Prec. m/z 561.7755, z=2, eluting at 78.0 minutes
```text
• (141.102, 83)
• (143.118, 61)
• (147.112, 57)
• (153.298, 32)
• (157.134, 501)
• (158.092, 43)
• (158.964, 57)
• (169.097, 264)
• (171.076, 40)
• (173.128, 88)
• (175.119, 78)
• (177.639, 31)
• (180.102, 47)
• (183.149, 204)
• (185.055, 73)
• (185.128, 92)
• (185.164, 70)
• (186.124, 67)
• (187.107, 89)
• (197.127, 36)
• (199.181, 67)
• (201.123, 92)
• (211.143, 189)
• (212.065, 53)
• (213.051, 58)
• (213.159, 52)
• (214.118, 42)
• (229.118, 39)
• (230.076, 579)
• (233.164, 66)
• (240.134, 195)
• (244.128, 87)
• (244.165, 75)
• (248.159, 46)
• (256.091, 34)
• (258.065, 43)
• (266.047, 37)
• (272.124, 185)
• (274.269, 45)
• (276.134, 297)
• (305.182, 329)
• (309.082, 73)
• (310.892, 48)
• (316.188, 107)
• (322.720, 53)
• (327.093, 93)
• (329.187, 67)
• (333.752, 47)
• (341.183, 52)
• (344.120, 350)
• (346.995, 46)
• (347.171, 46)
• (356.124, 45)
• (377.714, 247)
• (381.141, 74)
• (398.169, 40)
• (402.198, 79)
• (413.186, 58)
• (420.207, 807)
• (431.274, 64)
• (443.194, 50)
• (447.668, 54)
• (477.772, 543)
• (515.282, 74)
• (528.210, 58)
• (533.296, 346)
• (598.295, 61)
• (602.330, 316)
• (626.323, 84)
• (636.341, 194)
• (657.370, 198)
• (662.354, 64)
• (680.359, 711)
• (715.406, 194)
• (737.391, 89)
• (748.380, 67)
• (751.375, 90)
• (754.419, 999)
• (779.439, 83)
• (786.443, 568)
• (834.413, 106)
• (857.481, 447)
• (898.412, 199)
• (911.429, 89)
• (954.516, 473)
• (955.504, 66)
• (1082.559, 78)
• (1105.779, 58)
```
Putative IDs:
1. DNNVFIDGTK - very strong
Modifications: none
Chemical formula: C48H75N13O18
Calculated monoisotopic mass: 1121.5353 Da
Share of listed intensity explained: 28%
Backbone bonds with an ion: 8 of 9
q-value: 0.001
Order not shown by the fragments: D1-N2
Annotation:
- 147.112: y1
- 212.065: b2-H2O
- 213.051: b2-NH3
- 230.076: b2
- 248.159: y2
- 305.182: y3
- 327.093: b3-NH3
- 344.120: b3
- 402.198: y4-H2O
- 420.207: y4
- 443.194: b4
- 515.282: y5-H2O
- 533.296: y5
- 662.354: y6-H2O
- 680.359: y6
- 779.439: y7

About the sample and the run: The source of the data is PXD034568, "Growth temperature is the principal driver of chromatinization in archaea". Sample conditions: organism: Methanomassiliicoccus luminyensis; strain: DSM 25720; material: cells; extract: whole cell extract; time: 10 days growth. Digestion of the proteins employed trypsin. Setup: Q Exactive, HCD.